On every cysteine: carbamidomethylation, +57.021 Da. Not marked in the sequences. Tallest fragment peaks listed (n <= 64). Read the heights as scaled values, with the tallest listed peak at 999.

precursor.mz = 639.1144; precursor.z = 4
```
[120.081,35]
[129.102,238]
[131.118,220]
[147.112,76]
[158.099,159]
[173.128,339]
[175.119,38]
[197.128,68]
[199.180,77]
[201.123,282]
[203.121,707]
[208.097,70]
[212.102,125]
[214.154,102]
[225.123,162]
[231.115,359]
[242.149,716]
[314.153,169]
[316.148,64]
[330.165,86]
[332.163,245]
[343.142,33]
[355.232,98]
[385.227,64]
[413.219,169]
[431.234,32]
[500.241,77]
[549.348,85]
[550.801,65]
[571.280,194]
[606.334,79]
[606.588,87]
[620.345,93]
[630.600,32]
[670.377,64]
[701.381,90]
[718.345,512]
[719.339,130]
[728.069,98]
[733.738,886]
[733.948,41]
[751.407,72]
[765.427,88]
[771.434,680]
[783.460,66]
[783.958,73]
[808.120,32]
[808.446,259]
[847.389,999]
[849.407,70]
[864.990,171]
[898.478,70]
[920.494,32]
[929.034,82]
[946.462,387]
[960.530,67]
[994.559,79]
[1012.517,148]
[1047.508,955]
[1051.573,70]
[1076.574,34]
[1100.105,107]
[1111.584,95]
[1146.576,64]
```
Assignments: 147.11 y1 +K; 197.13 y3^2 +VF; 549.35 y4 +R; 751.41 y6 +SD; 898.48 y7 +F; 1012.52 y8 +N; 1111.58 y9 +V; 620.35 y10^2 +K; 783.46 y13^2 +VKV; 864.99 y14^2 +Y; 929.03 y15^2 +K; 994.56 y16^2 +M; 1051.57 y17^2 +N; 1100.11 y18^2 +P; 733.74 y18^3; 771.43 y19^3 +L; 242.15 b2 +LQ; 355.23 b3 +L; 129.10 y1-18; 225.12 b2-17; 214.15 a2; 343.14 internal PNM; 120.08 F immonium; 783.96 y13^2 iso1
Possible sequences: {"LQLPNMKYVKVKVNFSDRVFK": "confident"}
Mods: none
Formula: C119H193N31O29S
Calculated mass: 2552.4301 Da
Protein match: Fermitin family homolog 2 (FERMT2, Q96AC1)
Taxon: Homo sapiens
Observed mass: 2552.428 Da
Residues whose order the peaks leave open: L1-Q2, V9-V11, S16-D17, V19-F20

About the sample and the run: The sample was taken from Homo sapiens. Peptides were produced with trypsin as the protease. Method used for fragmentation: HCD.